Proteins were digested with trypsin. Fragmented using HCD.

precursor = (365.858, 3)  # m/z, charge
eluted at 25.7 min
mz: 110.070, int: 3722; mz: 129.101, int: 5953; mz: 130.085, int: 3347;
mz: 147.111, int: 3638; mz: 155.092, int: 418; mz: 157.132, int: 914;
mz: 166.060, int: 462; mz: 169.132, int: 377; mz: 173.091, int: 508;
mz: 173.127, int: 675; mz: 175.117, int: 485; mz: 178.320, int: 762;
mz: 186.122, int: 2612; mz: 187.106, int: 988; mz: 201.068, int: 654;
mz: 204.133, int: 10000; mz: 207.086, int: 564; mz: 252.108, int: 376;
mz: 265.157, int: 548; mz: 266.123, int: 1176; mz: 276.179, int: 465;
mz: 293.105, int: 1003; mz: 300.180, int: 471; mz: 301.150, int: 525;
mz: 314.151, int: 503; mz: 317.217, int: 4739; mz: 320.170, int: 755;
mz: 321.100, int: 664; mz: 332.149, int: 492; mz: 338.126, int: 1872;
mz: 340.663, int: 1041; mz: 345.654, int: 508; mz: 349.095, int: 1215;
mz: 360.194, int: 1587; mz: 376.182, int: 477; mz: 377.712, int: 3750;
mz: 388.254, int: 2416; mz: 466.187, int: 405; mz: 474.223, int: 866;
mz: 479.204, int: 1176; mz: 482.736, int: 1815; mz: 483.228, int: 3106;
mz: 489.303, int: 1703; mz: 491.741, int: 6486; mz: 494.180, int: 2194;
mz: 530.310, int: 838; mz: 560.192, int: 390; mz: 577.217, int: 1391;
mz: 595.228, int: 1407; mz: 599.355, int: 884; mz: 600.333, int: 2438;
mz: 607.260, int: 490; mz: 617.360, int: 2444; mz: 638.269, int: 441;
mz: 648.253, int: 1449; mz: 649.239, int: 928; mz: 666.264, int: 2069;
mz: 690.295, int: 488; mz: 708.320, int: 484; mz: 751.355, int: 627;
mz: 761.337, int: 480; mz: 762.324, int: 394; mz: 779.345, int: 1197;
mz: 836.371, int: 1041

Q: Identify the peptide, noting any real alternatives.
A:
  LC(nem)HQTALGK, probability 99%

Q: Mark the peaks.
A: 147.11 is y1 +K, 204.13 is y2 +G, 317.22 is y3 +L, 388.25 is y4 +A, 489.30 is y5 +T, 617.36 is y6 +Q, 377.71 is y7^2 +H, 491.74 is y8^2 +C(nem), 479.20 is b3 +LC(nem)H, 607.26 is b4 +Q, 708.32 is b5 +T, 779.35 is b6 +A, 129.10 is y1-18, 130.09 is y1-17, 186.12 is y2-18, 187.11 is y2-17, 599.36 is y6-18, 600.33 is y6-17, 300.18 is y6-18^2, 482.74 is y8-18^2, 483.23 is y8-17^2, 690.30 is b5-18, 345.65 is b5-18^2, 761.34 is b6-18, 762.32 is b6-17, 314.15 is a2, 751.36 is a6, 173.09 is internal TA, 266.12 is internal HQ, 301.15 is internal QTA, 494.18 is internal C(nem)HQ, 595.23 is internal C(nem)HQT, 110.07 is imm(H)

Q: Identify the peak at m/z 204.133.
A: m/z 204.133, ion y2, the last 2 residues (GK), charge 1+.

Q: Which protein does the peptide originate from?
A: tRNA-dihydrouridine(47) synthase [NAD(P)(+)] (RHTO0S_20e02168g, A0A061BLI0, Rhodotorula toruloides), residues 196 to 204; the same sequence is also encoded elsewhere (other genes: 1).

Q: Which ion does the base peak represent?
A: m/z: 204.133 | Ion: y2 | Description: the last 2 residues (GK), charge 1+